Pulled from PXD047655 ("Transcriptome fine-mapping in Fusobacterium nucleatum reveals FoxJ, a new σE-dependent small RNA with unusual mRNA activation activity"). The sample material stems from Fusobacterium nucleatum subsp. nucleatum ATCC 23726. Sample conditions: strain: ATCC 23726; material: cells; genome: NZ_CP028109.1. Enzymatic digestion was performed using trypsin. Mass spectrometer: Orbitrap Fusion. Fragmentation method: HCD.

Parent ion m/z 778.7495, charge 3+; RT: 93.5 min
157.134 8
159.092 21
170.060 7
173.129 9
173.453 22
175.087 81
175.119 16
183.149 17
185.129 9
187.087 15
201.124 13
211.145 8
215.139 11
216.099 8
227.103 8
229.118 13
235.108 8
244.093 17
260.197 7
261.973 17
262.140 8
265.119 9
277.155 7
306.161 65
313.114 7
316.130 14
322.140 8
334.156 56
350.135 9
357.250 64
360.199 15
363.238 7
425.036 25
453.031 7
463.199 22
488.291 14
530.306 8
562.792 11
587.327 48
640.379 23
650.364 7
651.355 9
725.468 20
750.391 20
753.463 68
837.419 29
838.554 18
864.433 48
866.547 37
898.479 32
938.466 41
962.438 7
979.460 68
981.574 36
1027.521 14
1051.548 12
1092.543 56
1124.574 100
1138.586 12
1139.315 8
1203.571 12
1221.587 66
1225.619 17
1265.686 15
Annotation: 260.197 y(2); 357.250 y(3); 488.291 y(4); 651.355 y(5); 837.419 y(7); 938.466 y(8); 1051.548 y(9); 1138.586 y(10); 1225.619 y(11); 640.379 b(6); 753.463 b(7); 866.547 b(8); 981.574 b(9); 1265.686 b(12)-H2O; 725.468 a(7); 838.554 a(8); 350.135 internal-GEY
Suggested sequence: IIRGEALIDQSSITGEYMPIK
Chance of being right: 99%
Formula: C103H172N26O33S | Theoretical neutral mass: 2333.2301 Da | Precursor mass error: -1.5 ppm | Backbone bonds with an ion: 13 of 20 | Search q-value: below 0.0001 | Organism: Fusobacterium nucleatum | Precursor neutral mass: 2333.227 Da | Residues the ladder does not order: I1-A6, G15-E16, I20-K21
Likely also present: FWEIDNYGGIGQR [z=2] - 175.119 y(1); 334.156 b(2); 360.199 y(3); 463.199 b(3); 530.306 y(5); 587.327 y(6); 750.391 y(7); 864.433 y(8); 979.460 y(9); 1092.543 y(10); 1221.587 y(11)